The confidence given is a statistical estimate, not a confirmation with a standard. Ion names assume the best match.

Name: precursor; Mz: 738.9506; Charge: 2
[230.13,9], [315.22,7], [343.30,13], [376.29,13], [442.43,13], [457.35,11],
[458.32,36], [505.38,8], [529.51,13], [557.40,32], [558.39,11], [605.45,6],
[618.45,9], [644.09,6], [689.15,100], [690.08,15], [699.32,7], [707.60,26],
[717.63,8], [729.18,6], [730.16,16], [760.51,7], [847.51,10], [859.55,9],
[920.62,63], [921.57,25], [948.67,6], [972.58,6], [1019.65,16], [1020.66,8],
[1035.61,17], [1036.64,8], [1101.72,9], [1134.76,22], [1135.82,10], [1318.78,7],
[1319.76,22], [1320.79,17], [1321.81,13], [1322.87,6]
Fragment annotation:
mz,ion
315.22,a1
343.30,b1
376.29,y1
442.43,b2
505.38,y2
529.51,b3
618.45,y3
717.63,b5
730.16,p-H2O²⁺
847.51,y6
859.55,b7
948.67,y7
972.58,b8
1035.61,y8
1036.64,y8 iso1
1101.72,b9
1134.76,y9
1135.82,y9 iso1
Peptide call: [+229.1629]-IVSTSAALEK[+229.1629], 90%
PTMs: a TMT 6/10/11-plex tag on the N-terminus and a TMT 6/10/11-plex tag on K10 | Formula: C60[13C]8H119N13[15N]2O20 | Calculated monoisotopic mass: 1475.8965 Da | Matched intensity: 31% | Backbone bonds with an ion: 8 of 9 | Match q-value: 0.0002 | From protein: Large ribosomal subunit protein uL4 (rplD, Q31L08) | Location: 194-203 | Taxon: Synechococcus elongatus | Measured neutral mass: 1475.887 Da

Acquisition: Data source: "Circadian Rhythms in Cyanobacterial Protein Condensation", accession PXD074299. Material from Synechococcus elongatus PCC 7942 = FACHB-805 was analysed. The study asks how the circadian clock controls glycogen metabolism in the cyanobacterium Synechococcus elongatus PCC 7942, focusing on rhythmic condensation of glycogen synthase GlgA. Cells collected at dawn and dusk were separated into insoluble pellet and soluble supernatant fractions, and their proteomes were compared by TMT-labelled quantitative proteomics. Pellet and supernatant proteins chloroform-methanol extracted, trypsin digested, TMT labelled and fractionated; nano C18 Reprosil column, 180 min ACN gradient, Orbitrap Fusion Lumos DDA top20 HCD. Sample details: strain: PCC 7942; time: dusk; extract: insoluble pellet fraction. Digestion of the proteins employed trypsin. MS/MS on Orbitrap Fusion Lumos, fragmentation by CID. Expect fragment mass errors of up to 0.5 m/z.